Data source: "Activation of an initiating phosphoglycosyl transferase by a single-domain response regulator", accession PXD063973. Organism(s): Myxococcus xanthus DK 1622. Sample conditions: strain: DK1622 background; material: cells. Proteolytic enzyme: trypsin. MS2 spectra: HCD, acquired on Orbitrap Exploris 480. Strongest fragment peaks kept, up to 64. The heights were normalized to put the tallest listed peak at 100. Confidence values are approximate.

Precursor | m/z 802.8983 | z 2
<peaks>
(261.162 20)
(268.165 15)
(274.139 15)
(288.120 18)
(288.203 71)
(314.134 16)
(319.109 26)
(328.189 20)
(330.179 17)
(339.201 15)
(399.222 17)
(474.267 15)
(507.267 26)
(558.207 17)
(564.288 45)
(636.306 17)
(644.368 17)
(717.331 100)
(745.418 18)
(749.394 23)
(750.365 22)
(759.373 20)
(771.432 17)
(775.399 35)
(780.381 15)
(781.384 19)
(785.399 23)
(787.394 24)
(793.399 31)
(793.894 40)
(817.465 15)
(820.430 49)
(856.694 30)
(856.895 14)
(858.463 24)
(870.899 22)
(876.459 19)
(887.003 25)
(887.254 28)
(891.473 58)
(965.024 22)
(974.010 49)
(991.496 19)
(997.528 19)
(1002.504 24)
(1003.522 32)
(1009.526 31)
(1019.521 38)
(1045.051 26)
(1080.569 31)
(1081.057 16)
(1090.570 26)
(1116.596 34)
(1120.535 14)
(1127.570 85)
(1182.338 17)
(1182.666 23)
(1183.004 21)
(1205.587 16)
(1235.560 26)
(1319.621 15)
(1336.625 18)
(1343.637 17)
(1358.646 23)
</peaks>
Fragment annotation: b3-H2O 268.165; y4 507.267; y5 636.306; y6 749.394; precursor-H2O^2+ 793.894; y7 820.430; y8 891.473; y9-NH3 1002.504; y9 1019.521; y10 1090.570; y11 1205.587; y12 1319.621
Proposed sequence: LATNDAQAALEAFNR
ID confidence: 0.90
Elemental formula: C68H109N21O24 | Precursor error: -8.3 ppm | Protein: Tetratricopeptide repeat protein (MXAN_4561, Q1D3P4) | Location: 518-532 | Species: Myxococcus xanthus | Observed mass: 1603.782 Da | Order taken from the database: L1-T3, A12-R15